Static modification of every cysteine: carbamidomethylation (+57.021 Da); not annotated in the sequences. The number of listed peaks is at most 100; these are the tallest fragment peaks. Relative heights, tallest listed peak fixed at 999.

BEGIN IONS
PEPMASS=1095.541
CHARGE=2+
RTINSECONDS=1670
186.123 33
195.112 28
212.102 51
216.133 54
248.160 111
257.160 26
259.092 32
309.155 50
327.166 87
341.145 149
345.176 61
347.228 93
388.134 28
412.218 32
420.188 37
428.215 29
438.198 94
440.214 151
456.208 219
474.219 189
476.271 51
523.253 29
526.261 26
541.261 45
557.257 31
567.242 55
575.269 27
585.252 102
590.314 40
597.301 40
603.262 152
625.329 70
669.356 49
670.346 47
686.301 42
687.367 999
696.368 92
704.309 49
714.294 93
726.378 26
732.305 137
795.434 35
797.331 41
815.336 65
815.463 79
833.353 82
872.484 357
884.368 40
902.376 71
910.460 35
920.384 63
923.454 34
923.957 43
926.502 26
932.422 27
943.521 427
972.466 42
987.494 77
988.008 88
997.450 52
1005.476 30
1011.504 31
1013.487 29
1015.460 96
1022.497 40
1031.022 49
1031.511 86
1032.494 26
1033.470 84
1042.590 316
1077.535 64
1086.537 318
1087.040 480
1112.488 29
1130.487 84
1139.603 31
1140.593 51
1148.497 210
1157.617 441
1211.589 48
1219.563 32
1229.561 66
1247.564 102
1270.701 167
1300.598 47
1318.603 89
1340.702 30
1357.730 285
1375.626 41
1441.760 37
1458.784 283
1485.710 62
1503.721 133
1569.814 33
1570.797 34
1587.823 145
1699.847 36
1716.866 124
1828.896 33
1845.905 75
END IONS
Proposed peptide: ESKEEETSIDVAGKPNEVTK [secure, 99%]
Formula: C91H152N24O38; Intensity explained: 86%; Bond coverage: 18 of 19; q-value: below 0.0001; Protein match: Monocarboxylate transporter 1 (SLC16A1, P53985); Location: 460-479; Species: Homo sapiens; Neutral mass: 2189.067 Da
Annotation: 186.123 = int GK, 212.102 = int PN, 216.133 = int SK, 248.160 = y2, 257.160 = int AGK, 259.092 = int EE, 327.166 = b3-H2O, 341.145 = int PNE, 345.176 = b3, 347.228 = y3, 388.134 = int EEE, 440.214 = int PNEV, 456.208 = b4-H2O, 474.219 = b4, 476.271 = y4, 541.261 = int PNEVT, 575.269 = a5, 585.252 = b5-H2O, 590.314 = y5, 603.262 = b5, 669.356 = y6-H2O, 670.346 = y6-NH3, 687.367 = y6, 704.309 = a6, 714.294 = b6-H2O, 732.305 = b6, 815.336 = b7-H2O, 815.463 = y7, 833.353 = b7, 872.484 = y8, 902.376 = b8-H2O, 920.384 = b8, 923.454 = y17²⁺, 923.957 = y17²⁺+i, 926.502 = y9-NH3, 943.521 = y9, 1005.476 = a9, 1013.487 = b19-H2O²⁺, 1015.460 = b9-H2O, 1022.497 = b19²⁺, 1031.022 = y19²⁺, 1033.470 = b9, 1042.590 = y10, 1086.537 = p-H2O²⁺, 1087.040 = p-H2O²⁺+i, 1130.487 = b10-H2O, 1139.603 = y11-H2O, 1140.593 = y11-NH3, 1148.497 = b10, 1157.617 = y11, 1219.563 = a11, 1229.561 = b11-H2O, 1247.564 = b11, 1270.701 = y12, 1300.598 = b12-H2O, 1318.603 = b12, 1340.702 = y13-NH3, 1357.730 = y13, 1375.626 = b13, 1441.760 = y14-NH3, 1458.784 = y14, 1485.710 = b14-H2O, 1503.721 = b14, 1569.814 = y15-H2O, 1570.797 = y15-NH3, 1587.823 = y15, 1699.847 = y16-NH3, 1716.866 = y16, 1828.896 = y17-NH3, 1845.905 = y17

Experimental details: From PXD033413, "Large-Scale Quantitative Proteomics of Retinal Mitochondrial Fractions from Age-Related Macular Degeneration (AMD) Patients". Derived from Homo sapiens. The sample: material: retinal pigment epithelium, organelle-enriched fraction; clinical group: no AMD (Minnesota Grading System stage 1). The peptides result from digestion with trypsin. The instrument in this experiment was Orbitrap Fusion Lumos.